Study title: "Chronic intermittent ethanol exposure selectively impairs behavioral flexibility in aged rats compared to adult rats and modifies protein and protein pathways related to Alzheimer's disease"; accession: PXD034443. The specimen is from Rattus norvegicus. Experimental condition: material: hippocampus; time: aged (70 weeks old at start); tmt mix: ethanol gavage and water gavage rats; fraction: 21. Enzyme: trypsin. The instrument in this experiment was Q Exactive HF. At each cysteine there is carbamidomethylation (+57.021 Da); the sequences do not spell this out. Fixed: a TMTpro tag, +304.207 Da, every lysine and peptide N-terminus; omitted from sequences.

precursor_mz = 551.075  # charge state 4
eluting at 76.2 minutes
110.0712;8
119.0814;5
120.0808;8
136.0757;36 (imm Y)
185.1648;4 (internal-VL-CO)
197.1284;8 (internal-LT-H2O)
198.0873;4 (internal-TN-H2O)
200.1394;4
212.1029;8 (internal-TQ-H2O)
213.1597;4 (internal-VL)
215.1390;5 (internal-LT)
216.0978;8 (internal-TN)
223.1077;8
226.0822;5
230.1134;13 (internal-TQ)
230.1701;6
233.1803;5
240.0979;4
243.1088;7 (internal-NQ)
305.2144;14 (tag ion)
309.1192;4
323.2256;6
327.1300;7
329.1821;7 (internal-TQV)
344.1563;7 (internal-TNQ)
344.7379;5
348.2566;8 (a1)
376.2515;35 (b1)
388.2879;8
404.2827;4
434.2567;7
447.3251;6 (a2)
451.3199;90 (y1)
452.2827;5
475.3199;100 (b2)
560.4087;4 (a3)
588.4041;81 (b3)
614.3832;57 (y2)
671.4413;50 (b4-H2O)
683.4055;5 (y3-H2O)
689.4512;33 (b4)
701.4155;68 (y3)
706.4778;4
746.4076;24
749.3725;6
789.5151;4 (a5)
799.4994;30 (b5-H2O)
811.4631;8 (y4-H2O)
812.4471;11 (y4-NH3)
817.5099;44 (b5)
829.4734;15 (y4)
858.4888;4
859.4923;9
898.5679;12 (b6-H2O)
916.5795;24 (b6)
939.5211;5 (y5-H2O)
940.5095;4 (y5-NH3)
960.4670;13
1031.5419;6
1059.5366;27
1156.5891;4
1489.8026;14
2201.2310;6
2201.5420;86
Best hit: AVLTQVLTNQQSYK
ID confidence: high
Molecular formula: C86[13C]14H167N21[15N]4O29; Calculated monoisotopic mass: 2200.2713 Da; Intensity explained: 73%; Cleavages seen: 10 of 13; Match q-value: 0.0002; Organism: Rattus norvegicus